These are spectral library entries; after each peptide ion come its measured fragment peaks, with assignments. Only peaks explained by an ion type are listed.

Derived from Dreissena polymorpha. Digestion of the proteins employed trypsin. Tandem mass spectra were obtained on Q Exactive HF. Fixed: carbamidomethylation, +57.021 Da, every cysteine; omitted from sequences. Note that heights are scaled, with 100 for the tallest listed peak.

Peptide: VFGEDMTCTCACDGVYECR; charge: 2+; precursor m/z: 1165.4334
175.1189 18 y1
187.0718 5 internal GE
219.1491 31 a2
247.1448 21 b2
302.0972 19 internal GED
304.1657 12 b3
318.1225 5 y2-NH3
334.1396 12 internal FGE
335.1493 50 y2
449.1671 22 internal FGED
464.1905 19 y3
530.2230 9 b5-H2O
548.2348 11 b5
627.2548 55 y4
762.3121 4 b7-H2O
780.3233 3 b7
783.3458 100 y6
898.3732 25 y7
1058.4032 40 y8
1129.4413 41 y9
1272.4398 4 y10-NH3
1289.4696 41 y10
1390.5143 48 y11
1533.5208 5 y12-NH3
1550.5475 59 y12
1651.5977 43 y13
1782.6342 10 y14
1897.6726 10 y15
ID confidence: secure

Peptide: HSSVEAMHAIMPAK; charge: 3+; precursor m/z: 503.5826
104.0532 7 imm M
110.0716 100 imm H
129.1024 26 y1-H2O
130.0863 27 y1-NH3
141.1023 3 internal PA-CO
147.1128 28 y1
157.1331 5 internal AI-CO
159.1125 2 internal SV-CO
169.0973 5 internal PA
185.1283 2 internal AI
187.1075 3 internal SV
197.1037 2 a2
209.1033 5 internal HA
218.1500 8 y2
225.0985 12 b2
315.2024 29 y3
322.1871 4 internal HAI
384.2160 7 y7^2
393.1864 2 b4-H2O
411.1964 2 b4
431.1877 7 b8-H2O^2
440.1928 27 b8^2
446.2439 8 y4
453.2258 6 internal MHAI
466.7051 11 b9-H2O^2
475.7109 40 b9^2
523.2449 4 b10-H2O^2
532.2531 16 b10^2
540.2365 6 b5
559.3271 4 y5
593.2653 3 b6-H2O
597.7715 4 b11^2
611.2797 9 b6
630.3645 9 y6
714.3225 4 a7
724.3087 5 b7-H2O
742.3213 18 b7
767.4202 5 y7
950.4159 2 b9
1098.5463 2 y10
ID confidence: secure